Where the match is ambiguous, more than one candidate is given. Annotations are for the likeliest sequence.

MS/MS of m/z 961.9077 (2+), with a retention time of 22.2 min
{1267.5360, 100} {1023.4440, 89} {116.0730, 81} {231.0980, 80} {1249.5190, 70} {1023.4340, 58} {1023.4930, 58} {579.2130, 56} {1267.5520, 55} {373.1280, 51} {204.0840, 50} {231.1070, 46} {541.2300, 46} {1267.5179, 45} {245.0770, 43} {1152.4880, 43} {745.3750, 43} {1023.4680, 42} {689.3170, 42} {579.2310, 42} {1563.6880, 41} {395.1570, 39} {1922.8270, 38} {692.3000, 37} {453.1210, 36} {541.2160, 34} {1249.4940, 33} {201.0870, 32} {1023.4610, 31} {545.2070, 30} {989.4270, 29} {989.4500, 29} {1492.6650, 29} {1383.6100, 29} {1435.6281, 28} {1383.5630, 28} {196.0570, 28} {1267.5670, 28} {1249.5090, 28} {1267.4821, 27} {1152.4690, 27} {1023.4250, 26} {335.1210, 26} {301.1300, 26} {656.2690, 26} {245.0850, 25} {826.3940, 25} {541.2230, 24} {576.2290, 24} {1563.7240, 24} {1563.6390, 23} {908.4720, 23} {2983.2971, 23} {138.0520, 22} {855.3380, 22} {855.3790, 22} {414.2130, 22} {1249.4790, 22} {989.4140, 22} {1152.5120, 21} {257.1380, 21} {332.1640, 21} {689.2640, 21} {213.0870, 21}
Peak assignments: 231.0980 y2+ +DP | 245.0770 b2+ +ED | 576.2290 b5+ +PAY | 689.3170 b6+ +L | 989.4270 b8+ +HY | 1152.4880 b9+ +Y | 1267.5179 b10+ +D | 1435.6281 b12+ +PA | 1492.6650 b13+ +G | 1563.6880 b14+ +A | 213.0870 y2-H2O+ | 541.2230 y6-H2O+ | 395.1570 b4-H2O+ | 1249.5190 b10-H2O+ | 414.2130 int. YLH
Rank 1: EDPAYLHYYDPAGAEDP, probability 99%
Calculated mass: 1921.8006 Da | Backbone bonds with an ion: 10 of 16 | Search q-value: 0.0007 | From protein: Pleckstrin (PLEK, P08567) | Position in protein: 270-286 | Organism: Homo sapiens | Precursor neutral mass: 1921.801 Da

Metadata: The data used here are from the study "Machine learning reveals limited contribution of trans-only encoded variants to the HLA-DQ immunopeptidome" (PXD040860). Sample from Homo sapiens. No protease digestion was performed before the peptides were measured. Instrument used: TripleTOF 5600.